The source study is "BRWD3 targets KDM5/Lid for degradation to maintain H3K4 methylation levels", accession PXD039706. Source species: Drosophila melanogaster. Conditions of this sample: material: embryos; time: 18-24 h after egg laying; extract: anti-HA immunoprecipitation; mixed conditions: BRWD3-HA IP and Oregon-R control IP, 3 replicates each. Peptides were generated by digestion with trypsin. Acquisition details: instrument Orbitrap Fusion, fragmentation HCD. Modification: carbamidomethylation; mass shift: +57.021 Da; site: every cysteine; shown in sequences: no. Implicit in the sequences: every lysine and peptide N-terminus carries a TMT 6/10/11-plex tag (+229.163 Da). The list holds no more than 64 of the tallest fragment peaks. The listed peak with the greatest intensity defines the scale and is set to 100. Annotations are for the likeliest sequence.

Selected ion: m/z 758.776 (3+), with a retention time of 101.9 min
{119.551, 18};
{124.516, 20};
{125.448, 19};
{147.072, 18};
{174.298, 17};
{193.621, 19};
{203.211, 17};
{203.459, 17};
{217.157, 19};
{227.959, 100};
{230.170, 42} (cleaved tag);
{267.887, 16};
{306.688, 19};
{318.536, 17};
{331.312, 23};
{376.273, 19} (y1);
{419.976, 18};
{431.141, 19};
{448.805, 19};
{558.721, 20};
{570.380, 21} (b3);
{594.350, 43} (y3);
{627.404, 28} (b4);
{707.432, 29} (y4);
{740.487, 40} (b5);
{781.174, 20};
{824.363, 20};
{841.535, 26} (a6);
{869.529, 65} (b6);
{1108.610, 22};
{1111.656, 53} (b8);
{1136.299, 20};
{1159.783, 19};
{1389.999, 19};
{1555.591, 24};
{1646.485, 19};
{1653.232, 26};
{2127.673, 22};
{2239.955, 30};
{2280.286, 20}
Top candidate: VLQGLEIELQSQLSMK
Probability: 99%
Modifications: only the fixed ones; Formula: C95[13C]8H178N22[15N]2O30S; Calculated monoisotopic mass: 2273.3070 Da; Matched intensity: 35%; Backbone bonds with an ion: 8 of 15; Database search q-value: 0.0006; From protein: Keratin, type I cytoskeletal 16 (KRT16, P08779); Protein positions: 339-354; Species: Homo sapiens; Residues whose order the peaks leave open: V1-Q3, I7-E8, L9-Q12, S14-M15